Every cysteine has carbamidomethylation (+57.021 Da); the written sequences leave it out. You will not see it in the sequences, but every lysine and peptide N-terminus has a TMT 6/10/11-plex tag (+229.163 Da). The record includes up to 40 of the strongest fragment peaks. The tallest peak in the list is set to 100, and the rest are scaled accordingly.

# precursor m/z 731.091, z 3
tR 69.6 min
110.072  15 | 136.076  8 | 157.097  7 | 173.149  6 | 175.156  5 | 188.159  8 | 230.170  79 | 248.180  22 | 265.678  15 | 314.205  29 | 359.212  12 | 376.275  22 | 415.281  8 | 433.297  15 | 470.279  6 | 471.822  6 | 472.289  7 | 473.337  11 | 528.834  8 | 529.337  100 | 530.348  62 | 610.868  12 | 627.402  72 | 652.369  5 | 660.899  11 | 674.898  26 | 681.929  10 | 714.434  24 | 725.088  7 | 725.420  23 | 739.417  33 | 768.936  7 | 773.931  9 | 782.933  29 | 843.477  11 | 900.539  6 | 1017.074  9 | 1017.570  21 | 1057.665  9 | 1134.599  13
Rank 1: ELKLDYQESPPGK [near certain, 99%]
Modified residues: only the fixed ones
Chemical formula: C91[13C]12H166N19[15N]3O29
Theoretical neutral mass: 2190.2505 Da
Bond coverage: 11 of 12
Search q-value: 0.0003
From protein: Inter-alpha-trypsin inhibitor heavy chain H4 (ITIH4, Q3T052)
Location: 895-907
Residues whose order the peaks leave open: L2-K3
Matched peaks:
* 529.337 = b5²⁺
* 230.170 = whole tag
* 627.402 = y4
* 530.348 = y3
* 739.417 = b8²⁺
* 782.933 = b9²⁺
* 314.205 = y4²⁺
* 674.898 = b7²⁺
* 714.434 = y5
* 725.420 = parent-NH3³⁺
* 376.275 = y1
* 433.297 = y2
* 265.678 = y3²⁺
* 1134.599 = y8
* 359.212 = b1
* 610.868 = b6²⁺
* 843.477 = y6
* 773.931 = b9-H2O²⁺
* 1057.665 = b5
* 136.076 = imm(Y)
* 415.281 = b3²⁺
* 725.088 = parent-H2O³⁺
* 471.822 = b4²⁺

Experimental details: Source organism: Bos taurus. Conditions of this sample: material: serum. Proteins were proteolysed with trypsin. Instrument of acquisition: Q Exactive.